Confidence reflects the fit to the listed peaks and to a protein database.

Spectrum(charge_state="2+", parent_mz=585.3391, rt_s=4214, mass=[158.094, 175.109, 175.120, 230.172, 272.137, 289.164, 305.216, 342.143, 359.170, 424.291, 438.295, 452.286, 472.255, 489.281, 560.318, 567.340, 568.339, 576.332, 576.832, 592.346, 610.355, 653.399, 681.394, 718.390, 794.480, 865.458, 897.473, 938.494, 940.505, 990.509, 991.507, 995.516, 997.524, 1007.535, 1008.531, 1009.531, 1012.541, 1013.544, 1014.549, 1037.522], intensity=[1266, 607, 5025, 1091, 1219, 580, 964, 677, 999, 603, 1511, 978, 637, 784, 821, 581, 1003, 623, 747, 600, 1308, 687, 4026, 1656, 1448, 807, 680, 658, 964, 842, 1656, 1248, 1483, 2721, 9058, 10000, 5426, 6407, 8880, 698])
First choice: (tmtpro)-FGTALSNR [near certain]
Modified residues: a TMTpro tag on the N-terminus; Elemental formula: C45[13C]7H85N13[15N]2O15; Calculated mass: 1168.6525 Da; Precursor mass error: +9.5 ppm; Cleavages seen: 6 of 7; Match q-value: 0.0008; Protein match: Neurofascin (Nfasc, Q810U3); Taxon: Mus musculus; Stretches of unproven order: G2-T3
Fragment assignments: 158.094 = y1-NH3; 175.120 = y1; 272.137 = y2-NH3; 289.164 = y2; 305.216 = cleaved tag; 359.170 = y3-NH3; 424.291 = a1; 452.286 = b1; 472.255 = y4-NH3; 489.281 = y4; 560.318 = y5; 576.332 = parent-H2O²⁺; 576.832 = parent-H2O²⁺ M+1; 592.346 = b3-H2O; 610.355 = b3; 653.399 = a4; 681.394 = b4; 718.390 = y7; 794.480 = b5

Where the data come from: Sample species: Mus musculus. The study examines how protein solubility changes in the mouse hippocampus during aging, profiling soluble and insoluble protein fractions. Samples from different ages and fractions were labelled with 18-plex TMT, pooled, and fractionated by basic pH reverse phase chromatography, so each run holds all conditions. Experimental condition: run type: fraction series; material: hippocampus; fraction: 9. The protease here was trypsin. Data were collected with HCD fragmentation on Orbitrap Exploris 480.